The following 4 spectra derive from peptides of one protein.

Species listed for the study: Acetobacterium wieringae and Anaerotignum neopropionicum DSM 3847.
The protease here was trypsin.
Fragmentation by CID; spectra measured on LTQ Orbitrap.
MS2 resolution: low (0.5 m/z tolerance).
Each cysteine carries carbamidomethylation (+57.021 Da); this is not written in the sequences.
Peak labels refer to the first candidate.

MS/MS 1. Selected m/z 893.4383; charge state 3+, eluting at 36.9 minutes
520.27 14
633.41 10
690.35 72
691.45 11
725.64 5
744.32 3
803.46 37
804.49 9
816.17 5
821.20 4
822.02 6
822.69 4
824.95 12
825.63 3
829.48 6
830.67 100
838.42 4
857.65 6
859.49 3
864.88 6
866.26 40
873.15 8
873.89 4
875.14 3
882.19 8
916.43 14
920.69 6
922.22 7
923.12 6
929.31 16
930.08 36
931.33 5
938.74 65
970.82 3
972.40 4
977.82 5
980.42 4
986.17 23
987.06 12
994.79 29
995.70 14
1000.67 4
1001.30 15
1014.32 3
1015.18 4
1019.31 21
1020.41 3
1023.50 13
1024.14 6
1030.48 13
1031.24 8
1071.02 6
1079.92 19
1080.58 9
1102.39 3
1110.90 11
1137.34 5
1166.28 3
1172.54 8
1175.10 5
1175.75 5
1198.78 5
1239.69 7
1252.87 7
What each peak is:
520.27	y4
633.41	y5
690.35	y6
691.45	y6 isotope
803.46	y7
804.49	y7 isotope
824.95	b15++
830.67	y15++
866.26	y16++
882.19	b16++
916.43	y8
938.74	b17++
986.17	b18-H2O++
1001.30	b9-H2O
1019.31	b9
1020.41	b9 isotope
1023.50	b19++
1030.48	y9
1079.92	b20++
1110.90	y20++
1175.10	y21++
1198.78	y11
1239.69	y22++
Ranking:
* SLEECSELAPLHNPANLIGINACR | 99%

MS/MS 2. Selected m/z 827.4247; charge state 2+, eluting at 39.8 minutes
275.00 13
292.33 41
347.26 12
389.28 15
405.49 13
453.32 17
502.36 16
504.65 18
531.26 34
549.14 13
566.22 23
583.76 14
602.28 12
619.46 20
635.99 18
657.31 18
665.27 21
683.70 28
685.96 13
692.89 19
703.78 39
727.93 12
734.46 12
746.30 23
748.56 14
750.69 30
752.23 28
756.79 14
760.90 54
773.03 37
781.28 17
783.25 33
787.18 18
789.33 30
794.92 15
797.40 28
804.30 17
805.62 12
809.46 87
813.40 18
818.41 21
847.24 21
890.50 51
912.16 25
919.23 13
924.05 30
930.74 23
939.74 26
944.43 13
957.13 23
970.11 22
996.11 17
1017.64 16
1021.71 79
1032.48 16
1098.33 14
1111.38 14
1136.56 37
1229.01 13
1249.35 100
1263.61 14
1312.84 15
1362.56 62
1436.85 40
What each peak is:
275.00	b2-NH3
292.33	b2
746.30	b6-H2O
789.33	y7
818.41	precursor-H2O++
890.50	y8
1021.71	y9
1136.56	y10
1249.35	y11
1362.56	y12
1436.85	b12
Ranking:
* YQLLDMTTEEVLAK | 99%

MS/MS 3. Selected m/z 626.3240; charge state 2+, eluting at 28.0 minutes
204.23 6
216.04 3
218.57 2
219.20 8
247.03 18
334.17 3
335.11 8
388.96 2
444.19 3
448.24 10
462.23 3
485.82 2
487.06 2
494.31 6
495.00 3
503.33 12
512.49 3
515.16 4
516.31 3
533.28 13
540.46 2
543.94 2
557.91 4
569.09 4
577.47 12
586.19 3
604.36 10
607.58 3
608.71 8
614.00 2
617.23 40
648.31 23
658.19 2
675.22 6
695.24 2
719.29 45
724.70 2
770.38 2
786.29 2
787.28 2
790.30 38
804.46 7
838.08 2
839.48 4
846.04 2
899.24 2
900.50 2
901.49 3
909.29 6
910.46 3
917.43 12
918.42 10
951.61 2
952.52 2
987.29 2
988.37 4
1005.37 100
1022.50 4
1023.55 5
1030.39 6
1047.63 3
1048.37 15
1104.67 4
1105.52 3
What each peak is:
204.23	y2
219.20	a2
247.03	b2
334.17	b3
335.11	y3
444.19	b4-H2O
448.24	y4
462.23	b4
503.33	y10++
515.16	b5-H2O
533.28	b5
577.47	y5
586.19	b6-H2O
604.36	b6
617.23	precursor-H2O++
648.31	y6
675.22	b7
719.29	y7
786.29	b8-H2O
790.30	y8
804.46	b8
901.49	y9-NH3
917.43	b9
988.37	y10-NH3
1005.37	y10
1030.39	b10-H2O
1048.37	b10
1104.67	y11
Ranking:
* FVSQAAAELMGK | 99%

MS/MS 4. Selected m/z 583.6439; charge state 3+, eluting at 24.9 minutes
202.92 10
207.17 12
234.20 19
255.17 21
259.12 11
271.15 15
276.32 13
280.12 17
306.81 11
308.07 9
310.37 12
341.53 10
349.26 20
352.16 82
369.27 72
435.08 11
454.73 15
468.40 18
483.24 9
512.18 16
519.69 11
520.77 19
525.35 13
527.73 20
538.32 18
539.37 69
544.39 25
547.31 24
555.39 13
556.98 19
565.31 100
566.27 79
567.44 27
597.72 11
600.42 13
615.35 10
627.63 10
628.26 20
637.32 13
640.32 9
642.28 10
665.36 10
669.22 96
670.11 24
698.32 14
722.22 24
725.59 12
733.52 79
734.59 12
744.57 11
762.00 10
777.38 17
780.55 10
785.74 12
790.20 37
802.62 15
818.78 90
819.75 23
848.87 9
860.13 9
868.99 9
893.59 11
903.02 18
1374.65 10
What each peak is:
435.08	b9++
539.37	b6-H2O
544.39	y5
547.31	y10++
615.35	y6
640.32	y12++
669.22	y13++
733.52	y14++
744.57	b15++ or y7
790.20	y15++
818.78	y16++
Ranking:
* IGIEGSVLVHEAPGQDK | 99%

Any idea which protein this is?
Acetate kinase (ackA, A0ABY6HA57, Acetobacterium wieringae).

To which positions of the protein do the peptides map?
YQLLDMTTEEVLAK (15-28), IGIEGSVLVHEAPGQDK (34-50), SLEECSELAPLHNPANLIGINACR (112-135), FVSQAAAELMGK (186-197).

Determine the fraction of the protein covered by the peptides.
The sequence coverage is 67 of 396 residues, equal to 17%.